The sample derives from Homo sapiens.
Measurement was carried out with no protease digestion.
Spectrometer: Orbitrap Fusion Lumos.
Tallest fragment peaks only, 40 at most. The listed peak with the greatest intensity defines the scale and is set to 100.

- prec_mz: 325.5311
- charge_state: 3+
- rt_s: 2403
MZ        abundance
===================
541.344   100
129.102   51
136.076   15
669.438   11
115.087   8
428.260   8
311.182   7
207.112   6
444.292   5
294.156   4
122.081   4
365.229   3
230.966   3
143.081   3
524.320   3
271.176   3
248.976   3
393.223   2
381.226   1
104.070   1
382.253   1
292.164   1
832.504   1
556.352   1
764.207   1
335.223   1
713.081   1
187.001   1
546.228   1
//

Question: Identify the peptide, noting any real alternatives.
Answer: AAYKPGRVL, probability 99%

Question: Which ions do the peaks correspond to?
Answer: a2 = 115.087, immonium Y = 136.076, b2 = 143.081, y5^2 = 271.176, int(YK) = 292.164, int(PGR) = 311.182, y6^2 = 335.223, y4 = 444.292, y5-NH3 = 524.320, y5 = 541.344, y6 = 669.438, y7 = 832.504

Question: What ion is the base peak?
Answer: Peak m/z 541.344 -> y5: the last 5 residues (PGRVL), charge 1+.